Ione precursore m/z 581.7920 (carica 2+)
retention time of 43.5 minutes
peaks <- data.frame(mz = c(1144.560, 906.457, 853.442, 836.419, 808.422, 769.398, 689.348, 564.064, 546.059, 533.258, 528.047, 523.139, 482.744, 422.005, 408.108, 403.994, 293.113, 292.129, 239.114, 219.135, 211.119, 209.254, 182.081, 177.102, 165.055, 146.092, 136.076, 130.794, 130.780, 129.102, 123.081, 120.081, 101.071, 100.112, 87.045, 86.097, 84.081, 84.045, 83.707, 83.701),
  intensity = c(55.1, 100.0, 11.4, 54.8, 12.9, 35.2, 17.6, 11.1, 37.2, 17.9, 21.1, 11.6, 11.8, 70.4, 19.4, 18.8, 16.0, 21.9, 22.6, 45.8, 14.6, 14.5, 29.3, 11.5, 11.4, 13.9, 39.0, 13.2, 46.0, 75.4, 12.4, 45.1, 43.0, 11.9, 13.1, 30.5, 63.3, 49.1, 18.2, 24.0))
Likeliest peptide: QQHRVGFQY
Conf.: 99%
Modifications: none
Calculated monoisotopic mass: 1161.5679 Da
Error: +1.3 ppm
Share of listed intensity explained: 43%
Backbone bonds with an ion: 4 of 8
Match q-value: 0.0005
Source protein: YLP motif-containing protein 1 (YLPM1, P49750)
Residues: 394-402
Taxon: Homo sapiens
Order taken from the database: R4-F7
Fragment annotation:
immonium Q-NH3 84.05
a1 101.07
immonium F 120.08
immonium Y 136.08
y1 182.08
b2-H2O 239.11
y2-H2O 292.13
y2-NH3 293.11
b8-NH3²⁺ 482.74
b4-NH3 533.26
b6-NH3 689.35
y6 769.40
b7-NH3 836.42
b7 853.44
y7 906.46

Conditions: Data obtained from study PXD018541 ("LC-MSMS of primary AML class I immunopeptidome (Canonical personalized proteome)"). The sample was prepared from Homo sapiens. Recorded for this sample: material: leukemic blasts; clinical group: acute myeloid leukemia; extract: MHC class I peptides. The spectra come from peptides that were not subjected to protease digestion. The mass spectrometer used for acquisition was Q Exactive HF.